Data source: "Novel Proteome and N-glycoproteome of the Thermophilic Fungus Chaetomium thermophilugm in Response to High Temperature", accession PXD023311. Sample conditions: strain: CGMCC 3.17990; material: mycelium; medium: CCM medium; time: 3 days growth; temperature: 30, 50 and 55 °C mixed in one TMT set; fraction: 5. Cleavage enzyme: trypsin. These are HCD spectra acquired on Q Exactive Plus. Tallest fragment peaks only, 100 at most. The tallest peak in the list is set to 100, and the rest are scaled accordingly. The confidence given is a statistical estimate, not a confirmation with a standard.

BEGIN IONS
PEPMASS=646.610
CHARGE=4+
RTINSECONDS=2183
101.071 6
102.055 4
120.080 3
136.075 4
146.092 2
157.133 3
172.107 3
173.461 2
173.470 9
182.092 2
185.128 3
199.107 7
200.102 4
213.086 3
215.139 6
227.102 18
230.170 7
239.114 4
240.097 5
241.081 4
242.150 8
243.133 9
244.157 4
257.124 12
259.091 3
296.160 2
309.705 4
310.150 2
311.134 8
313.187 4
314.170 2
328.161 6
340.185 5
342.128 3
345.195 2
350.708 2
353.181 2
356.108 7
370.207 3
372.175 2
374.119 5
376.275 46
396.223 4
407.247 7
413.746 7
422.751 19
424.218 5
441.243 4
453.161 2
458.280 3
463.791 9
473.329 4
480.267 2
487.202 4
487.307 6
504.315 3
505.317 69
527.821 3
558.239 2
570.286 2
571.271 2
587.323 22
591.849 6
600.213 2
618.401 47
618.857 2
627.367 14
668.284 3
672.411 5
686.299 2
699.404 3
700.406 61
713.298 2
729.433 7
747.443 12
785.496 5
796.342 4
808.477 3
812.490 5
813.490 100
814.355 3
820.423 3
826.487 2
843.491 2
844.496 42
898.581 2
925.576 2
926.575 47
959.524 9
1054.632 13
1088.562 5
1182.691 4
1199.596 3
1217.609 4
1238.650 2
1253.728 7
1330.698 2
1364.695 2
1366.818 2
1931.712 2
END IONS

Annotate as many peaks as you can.
mz,ion
376.275,y1 +K(+229.16)
505.317,y2 +E
618.401,y3 +L
309.705,y3^2
747.443,y4 +E
844.496,y5 +P
422.751,y5^2
959.524,y6 +D
480.267,y6^2
1088.562,y7 +E
1217.609,y8 +E
1330.698,y9 +I
345.195,b1 +(+229.16)-D
458.280,b2 +I
587.323,b3 +E
700.406,b4 +L
813.490,b5 +L
926.575,b6 +I
1054.632,b7 +Q
1182.691,b8 +Q
1253.728,b9 +A
1366.818,b10 +I
487.307,y2-H2O
244.157,y2-H2O^2
729.433,y4-H2O
826.487,y5-H2O
413.746,y5-H2O^2
1199.596,y8-H2O
820.423,y12-H2O^2
672.411,a4
785.496,a5
898.581,a6
157.133,int(AI-CO)
172.107,int(QA-CO)
185.128,int(AI)
199.107,int(PE-CO)
200.102,int(QA)
213.086,int(DP)
215.139,int(IE-CO)
227.102,int(PE)
241.081,int(EE-H2O)
242.150,int(IQ)
243.133,int(IE)
257.124,int(QQ)
259.091,int(EE)
296.160,int(AIE-H2O)
313.187,int(QAI)
314.170,int(AIE)
328.161,int(QQA)
340.185,int(PEL)
342.128,int(EDP)
356.108,int(EED-H2O)
370.207,int(IQQ)
372.175,int(IEE)
374.119,int(EED)
441.243,int(IQQA)
487.202,int(IEED)
101.071,immonium Q
102.055,immonium E
230.170,whole tag

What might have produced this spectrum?
(+229.16)-DIELLIQQAIEEDPELEK(+229.16) (99%)